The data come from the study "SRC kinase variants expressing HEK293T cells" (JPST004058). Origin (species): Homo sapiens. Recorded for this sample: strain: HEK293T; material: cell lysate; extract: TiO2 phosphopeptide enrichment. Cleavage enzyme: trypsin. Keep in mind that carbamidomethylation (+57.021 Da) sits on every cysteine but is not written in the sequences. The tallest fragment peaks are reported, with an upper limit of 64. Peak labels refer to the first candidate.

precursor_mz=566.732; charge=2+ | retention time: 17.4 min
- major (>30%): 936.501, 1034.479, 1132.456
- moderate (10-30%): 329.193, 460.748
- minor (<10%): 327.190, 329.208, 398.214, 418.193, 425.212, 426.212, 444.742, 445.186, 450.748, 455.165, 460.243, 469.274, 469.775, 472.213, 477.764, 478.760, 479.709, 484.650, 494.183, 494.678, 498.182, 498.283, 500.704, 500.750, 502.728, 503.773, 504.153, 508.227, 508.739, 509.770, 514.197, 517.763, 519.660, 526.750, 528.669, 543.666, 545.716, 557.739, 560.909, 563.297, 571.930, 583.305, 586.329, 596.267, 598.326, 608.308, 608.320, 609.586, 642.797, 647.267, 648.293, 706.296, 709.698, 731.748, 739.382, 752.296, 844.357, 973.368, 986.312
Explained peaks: 329.193 is y3 +PGR, 563.297 is y5 +PH, 706.296 is b7-H3PO4, 557.739 is prec-H2O++, 1132.456 is prec
Interpretation: MAEAS(ph)PHPGR
Match probability: 0.60
Measured neutral mass: 1131.449 Da